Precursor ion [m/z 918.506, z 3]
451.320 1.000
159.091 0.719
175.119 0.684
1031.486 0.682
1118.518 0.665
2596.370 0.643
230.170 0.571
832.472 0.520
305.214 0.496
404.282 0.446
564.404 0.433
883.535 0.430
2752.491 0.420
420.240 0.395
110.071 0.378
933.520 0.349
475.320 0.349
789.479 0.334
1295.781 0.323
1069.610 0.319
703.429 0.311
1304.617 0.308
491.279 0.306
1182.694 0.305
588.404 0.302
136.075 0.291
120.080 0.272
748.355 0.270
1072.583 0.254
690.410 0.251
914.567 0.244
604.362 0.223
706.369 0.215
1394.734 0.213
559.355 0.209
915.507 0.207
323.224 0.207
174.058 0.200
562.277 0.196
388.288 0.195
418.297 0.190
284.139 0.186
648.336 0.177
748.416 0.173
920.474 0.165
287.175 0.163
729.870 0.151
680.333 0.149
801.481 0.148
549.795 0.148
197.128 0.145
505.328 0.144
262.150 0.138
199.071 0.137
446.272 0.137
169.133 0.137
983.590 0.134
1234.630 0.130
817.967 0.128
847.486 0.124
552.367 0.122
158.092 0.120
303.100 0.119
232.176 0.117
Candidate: [TMTpro]-SLQGVHGDM[Oxidation]NVILWPIQSGILR
Posterior probability: 85%
Theoretical neutral mass: 2752.5019 Da
Intensity explained: 28%
Protein match: NAD(P)H dehydrogenase [quinone] 1 (Nqo1, Q64669)
Neutral mass: 2752.496 Da
Cleavage: one end was not made by the enzyme
Ion assignments:
  110.071 Imm-H
  158.092 y1-17
  159.091 Imm-W
  175.119 y1
  305.214 cleaved tag
  505.328 b2
  549.795 b8^2
  680.333 b10^2
  690.410 b4
  729.870 b11^2
  789.479 b5
  883.535 y8
  1069.610 y9
  1182.694 y10
  1295.781 y11
  1394.734 b11-64

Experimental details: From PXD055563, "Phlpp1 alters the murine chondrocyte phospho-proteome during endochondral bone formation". Sample origin: Mus musculus. Sample details: material: chondrocytes; extract: total protein (unenriched); fraction: 04. The digestion used trypsin. Instrument used: Orbitrap Fusion Lumos.